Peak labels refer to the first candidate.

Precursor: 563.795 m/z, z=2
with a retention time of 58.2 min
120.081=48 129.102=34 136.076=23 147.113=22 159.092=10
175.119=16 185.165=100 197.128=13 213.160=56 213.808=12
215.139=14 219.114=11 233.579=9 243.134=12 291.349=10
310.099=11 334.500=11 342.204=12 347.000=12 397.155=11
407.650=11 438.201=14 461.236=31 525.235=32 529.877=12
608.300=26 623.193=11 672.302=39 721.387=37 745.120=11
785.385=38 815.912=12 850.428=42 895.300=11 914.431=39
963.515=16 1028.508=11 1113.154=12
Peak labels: 147.113 [y(1)]; 438.201 [y(4)]; 525.235 [y(5)]; 672.302 [y(6)]; 785.385 [y(7)]; 914.431 [y(8)]; 213.160 [b(2)]; 342.204 [b(3)]; 129.102 [y(1)-18]; 461.236 [y(5)-64]; 608.300 [y(6)-64]; 721.387 [y(7)-64]; 850.428 [y(8)-64]; 963.515 [y(9)-64]; 185.165 [a(2)]; 215.139 [LE-28 internal]; 243.134 [LE internal]; 120.081 [immonium F]
ID: VLELFSSGM[Oxidation]K (near certain, 99%)
Modified residues: oxidation on M9
Chemical formula: C50H83N11O16S
Calculated monoisotopic mass: 1125.5740 Da
Share of listed intensity explained: 72%
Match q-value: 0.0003
Protein: N-acetyltransferase family 8 member 2 (Nat8f2, Q8CHQ9)
Position in protein: 17-26
Species: Mus musculus
Measured neutral mass: 1125.575 Da
Order not fixed by the main ion series: V1-L2, S7-M9

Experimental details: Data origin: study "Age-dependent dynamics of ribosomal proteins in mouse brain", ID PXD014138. The sample comes from Mus musculus. Digestion protease: trypsin. Which instrument? Orbitrap Fusion.